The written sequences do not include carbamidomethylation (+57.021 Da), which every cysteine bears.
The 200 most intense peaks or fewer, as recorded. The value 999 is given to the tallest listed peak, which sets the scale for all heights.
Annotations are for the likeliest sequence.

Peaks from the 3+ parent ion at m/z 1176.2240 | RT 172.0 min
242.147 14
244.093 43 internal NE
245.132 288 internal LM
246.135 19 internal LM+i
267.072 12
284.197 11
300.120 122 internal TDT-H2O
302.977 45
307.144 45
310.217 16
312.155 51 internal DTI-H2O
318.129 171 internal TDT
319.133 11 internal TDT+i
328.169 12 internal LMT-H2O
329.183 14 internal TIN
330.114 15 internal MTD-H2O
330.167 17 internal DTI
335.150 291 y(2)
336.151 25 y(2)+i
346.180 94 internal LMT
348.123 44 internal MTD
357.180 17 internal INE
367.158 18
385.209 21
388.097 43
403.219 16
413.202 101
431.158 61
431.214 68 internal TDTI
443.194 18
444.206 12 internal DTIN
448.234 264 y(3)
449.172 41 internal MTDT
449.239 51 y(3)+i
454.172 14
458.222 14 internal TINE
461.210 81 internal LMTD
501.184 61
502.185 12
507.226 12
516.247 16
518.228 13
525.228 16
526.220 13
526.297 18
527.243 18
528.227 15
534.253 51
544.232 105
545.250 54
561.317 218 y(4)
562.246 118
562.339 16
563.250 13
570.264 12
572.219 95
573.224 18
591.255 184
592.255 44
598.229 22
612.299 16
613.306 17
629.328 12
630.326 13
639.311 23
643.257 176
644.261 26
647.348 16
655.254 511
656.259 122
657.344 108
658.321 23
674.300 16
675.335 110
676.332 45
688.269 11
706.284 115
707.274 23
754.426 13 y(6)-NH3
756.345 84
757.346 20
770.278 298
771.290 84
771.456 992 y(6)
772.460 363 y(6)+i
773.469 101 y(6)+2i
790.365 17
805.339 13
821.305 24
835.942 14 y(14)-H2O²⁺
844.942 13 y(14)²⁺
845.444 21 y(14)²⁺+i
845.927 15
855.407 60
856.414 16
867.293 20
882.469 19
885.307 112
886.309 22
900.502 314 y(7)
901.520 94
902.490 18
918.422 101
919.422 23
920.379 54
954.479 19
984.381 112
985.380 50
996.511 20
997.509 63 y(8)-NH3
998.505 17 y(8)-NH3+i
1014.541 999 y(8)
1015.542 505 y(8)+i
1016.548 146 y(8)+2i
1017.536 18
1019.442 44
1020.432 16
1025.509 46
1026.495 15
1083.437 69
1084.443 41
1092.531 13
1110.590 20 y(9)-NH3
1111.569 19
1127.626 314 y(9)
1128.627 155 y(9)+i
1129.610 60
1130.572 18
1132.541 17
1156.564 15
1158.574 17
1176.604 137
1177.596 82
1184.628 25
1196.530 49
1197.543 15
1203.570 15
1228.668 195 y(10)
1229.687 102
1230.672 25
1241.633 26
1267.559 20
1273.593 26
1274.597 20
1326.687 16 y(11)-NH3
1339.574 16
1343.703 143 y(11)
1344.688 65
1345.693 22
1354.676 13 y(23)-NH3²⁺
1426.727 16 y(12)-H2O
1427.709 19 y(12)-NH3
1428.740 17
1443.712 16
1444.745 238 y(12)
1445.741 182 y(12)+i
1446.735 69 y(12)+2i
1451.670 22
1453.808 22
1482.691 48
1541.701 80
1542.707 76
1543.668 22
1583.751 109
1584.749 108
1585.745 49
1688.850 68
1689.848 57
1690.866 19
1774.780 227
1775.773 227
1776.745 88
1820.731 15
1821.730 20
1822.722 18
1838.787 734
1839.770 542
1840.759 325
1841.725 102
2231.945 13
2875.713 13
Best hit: GTFYEFGEDIPEAPERLMTDTINEPILLCR
Posterior probability: 90%
Modified residues: only the fixed ones
Elemental formula: C156H240N38O51S2
Calculated monoisotopic mass: 3525.6796 Da
Intensity explained: 46%
Bond coverage: 11 of 29
From protein: Asparagine--tRNA ligase, cytoplasmic (NARS1, O43776)
Protein positions: 410-439
Measured neutral mass: 3525.650 Da

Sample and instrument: organism=Homo sapiens. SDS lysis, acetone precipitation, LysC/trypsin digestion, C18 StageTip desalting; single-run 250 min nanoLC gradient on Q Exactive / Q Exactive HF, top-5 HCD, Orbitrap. The sample: material: cell line; strain: JHOS4. Fragmentation technique: HCD.